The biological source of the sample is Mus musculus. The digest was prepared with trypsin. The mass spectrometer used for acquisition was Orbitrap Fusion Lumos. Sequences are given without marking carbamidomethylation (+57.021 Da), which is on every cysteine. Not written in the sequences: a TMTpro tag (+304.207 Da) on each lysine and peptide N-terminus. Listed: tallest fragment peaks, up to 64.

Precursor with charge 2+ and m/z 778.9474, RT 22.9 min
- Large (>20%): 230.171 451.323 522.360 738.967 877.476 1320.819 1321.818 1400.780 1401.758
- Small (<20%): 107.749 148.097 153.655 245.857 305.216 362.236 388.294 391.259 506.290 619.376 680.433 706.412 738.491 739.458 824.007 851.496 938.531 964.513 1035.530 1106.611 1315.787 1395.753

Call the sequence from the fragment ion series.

The precursor sits at m/z 778.9474 with charge 2+, so the neutral mass is 1555.880 Da.

y series (read from the C-terminus; start 19.018, water plus a proton):
y1 451.323: +432.305 = K(+304.21)
y2 522.360: +71.037 = A
y4 680.433: +158.073 = tentatively A + S, or G + T, order unknown
y6 851.496: +171.063 = tentatively G + N, order unknown
y7 938.531: +87.035 = S
Step from the last y ion to MH+: 618.36 = tentatively Q + W, after taking off the terminal +304.21, order unknown

b ions: N-terminus first, starting mass one proton (1.007):
b1 362.236: +361.229 = G with the terminal +304.21
b3 506.290: +144.054 = tentatively G + S, order unknown
b4 619.376: +113.086 = L/I
b5 706.412: +87.036 = S
b7 877.476: +171.064 = tentatively G + N, order unknown
b8 964.513: +87.037 = S
MH+ minus water minus the last b ion: 574.36 = an unread stretch

The complement of y 522.360 lies 71.02 from b 964.513: A

From these steps alone: G<144.054>LS<171.064>SAAK. L is written for L/I.

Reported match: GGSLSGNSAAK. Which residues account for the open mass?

Gap 144.054 -> GS (144.053)
Gap 171.064 -> GN (171.064)
Its calculated mass is 1555.882 Da, and the precursor gives 1555.880.

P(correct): 90%
What each peak is: tag ion (305.216), b1+ (362.236), a2+ (391.259), y1+ (451.323), b3+ (506.290), y2+ (522.360), b4+ (619.376), y4+ (680.433), b5+ (706.412), y6+ (851.496), b7+ (877.476), y7+ (938.531), b8+ (964.513), b9+ (1035.530)